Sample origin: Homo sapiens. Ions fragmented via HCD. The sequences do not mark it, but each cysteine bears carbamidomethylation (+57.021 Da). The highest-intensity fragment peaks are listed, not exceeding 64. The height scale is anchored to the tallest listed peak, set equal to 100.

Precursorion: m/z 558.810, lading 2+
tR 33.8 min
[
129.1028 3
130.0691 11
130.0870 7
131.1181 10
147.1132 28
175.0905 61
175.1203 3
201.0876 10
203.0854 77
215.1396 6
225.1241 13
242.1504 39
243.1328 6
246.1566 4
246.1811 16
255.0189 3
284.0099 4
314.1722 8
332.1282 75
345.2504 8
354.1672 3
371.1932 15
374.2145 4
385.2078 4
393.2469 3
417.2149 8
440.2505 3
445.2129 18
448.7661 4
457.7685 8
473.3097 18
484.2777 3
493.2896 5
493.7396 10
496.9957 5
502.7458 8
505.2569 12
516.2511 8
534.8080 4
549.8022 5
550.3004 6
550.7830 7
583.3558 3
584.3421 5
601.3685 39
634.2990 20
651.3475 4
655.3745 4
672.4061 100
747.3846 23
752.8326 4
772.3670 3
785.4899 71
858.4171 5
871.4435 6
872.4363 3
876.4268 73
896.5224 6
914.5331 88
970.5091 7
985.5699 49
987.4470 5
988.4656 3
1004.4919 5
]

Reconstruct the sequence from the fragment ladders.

The precursor's neutral mass is 1115.605 Da, given m/z 558.810 and charge 2+.

Reading from the C-terminal end, the y series starts at water plus a proton (19.018):
y1 147.1132: +128.0954 = K
y2 246.1811: +99.0679 = V
y3 345.2504: +99.0693 = V
y4 473.3097: +128.0593 = Q
y5 601.3685: +128.0588 = Q
y6 672.4061: +71.0376 = A
y7 785.4899: +113.0838 = L/I
y8 914.5331: +129.0432 = E
y9 985.5699: +71.0368 = A
Between the last y ion and the whole peptide (MH+): 131.04 = M

b series read N-terminus first; origin at a proton (1.007):
b2 203.0854: +202.0781 = a gap (could be A + M, or D + S, or T + T, in either order)
b3 332.1282: +129.0428 = E
b4 445.2129: +113.0847 = L/I
b5 516.2511: +71.0382 = A
b7 772.3670: +256.1159 = possibly Q + Q
b8 871.4435: +99.0765 = V
b9 970.5091: +99.0656 = V
Final b -> MH+ less water: 128.09 = K

The matching peptide is MAELAQQVVK; 1115.601 Da is its calculated mass. The steps do not tell L from I, so the letters chosen there are not shown by the ladders.

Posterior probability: 0.99
Peak annotations: [(147.1132, "y1 +K"), (246.1811, "y2 +V"), (345.2504, "y3 +V"), (473.3097, "y4 +Q"), (601.3685, "y5 +Q"), (672.4061, "y6 +A"), (785.4899, "y7 +L"), (393.2469, "y7++"), (914.5331, "y8 +E"), (457.7685, "y8++"), (985.5699, "y9 +A"), (493.2896, "y9++"), (203.0854, "b2 +MA"), (332.1282, "b3 +E"), (445.2129, "b4 +L"), (516.2511, "b5 +A"), (772.3670, "b7 +QQ"), (871.4435, "b8 +V"), (970.5091, "b9 +V"), (129.1028, "y1-H2O"), (130.0870, "y1-NH3"), (584.3421, "y5-NH3"), (655.3745, "y6-NH3"), (896.5224, "y8-H2O"), (448.7661, "y8-H2O++"), (175.0905, "a2"), (417.2149, "a4"), (549.8022, "precursor-H2O++"), (550.3004, "precursor-NH3++"), (201.0876, "internal AE"), (215.1396, "internal EL-CO"), (225.1241, "internal EL-H2O"), (243.1328, "internal EL"), (314.1722, "internal AEL"), (385.2078, "internal AELA")]